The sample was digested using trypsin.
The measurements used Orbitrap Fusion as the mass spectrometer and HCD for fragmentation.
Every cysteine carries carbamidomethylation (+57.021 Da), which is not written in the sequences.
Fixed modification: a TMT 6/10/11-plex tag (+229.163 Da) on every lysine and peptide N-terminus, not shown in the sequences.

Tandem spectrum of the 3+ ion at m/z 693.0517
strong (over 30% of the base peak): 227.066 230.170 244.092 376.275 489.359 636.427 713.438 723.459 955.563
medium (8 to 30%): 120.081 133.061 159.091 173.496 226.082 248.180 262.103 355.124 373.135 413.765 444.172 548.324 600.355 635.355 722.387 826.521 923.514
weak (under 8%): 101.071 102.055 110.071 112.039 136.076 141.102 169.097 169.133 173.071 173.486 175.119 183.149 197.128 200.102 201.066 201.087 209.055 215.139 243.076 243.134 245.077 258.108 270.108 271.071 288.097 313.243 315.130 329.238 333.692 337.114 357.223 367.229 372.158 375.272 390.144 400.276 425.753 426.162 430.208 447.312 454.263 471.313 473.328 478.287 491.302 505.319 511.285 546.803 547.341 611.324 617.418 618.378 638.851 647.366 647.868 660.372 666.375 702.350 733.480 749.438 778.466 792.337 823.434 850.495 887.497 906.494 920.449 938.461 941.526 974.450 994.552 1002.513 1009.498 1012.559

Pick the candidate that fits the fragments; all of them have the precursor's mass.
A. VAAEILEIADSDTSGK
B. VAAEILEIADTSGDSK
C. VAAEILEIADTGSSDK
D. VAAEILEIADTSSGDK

D
Matches (b and y ions) = 11 for A, 13 for B, 13 for C and 15 for D.

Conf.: 99%
Peak annotations:
  102.06 imm E
  230.17 tag ion
  329.24 b1
  376.28 y1
  400.28 b2
  471.31 b3
  491.30 y2
  548.32 y3
  600.36 b4
  635.36 y4
  713.44 b5
  722.39 y5
  823.43 y6
  826.52 b6
  920.45 y7-H2O
  938.46 y7
  955.56 b7
  1009.50 y8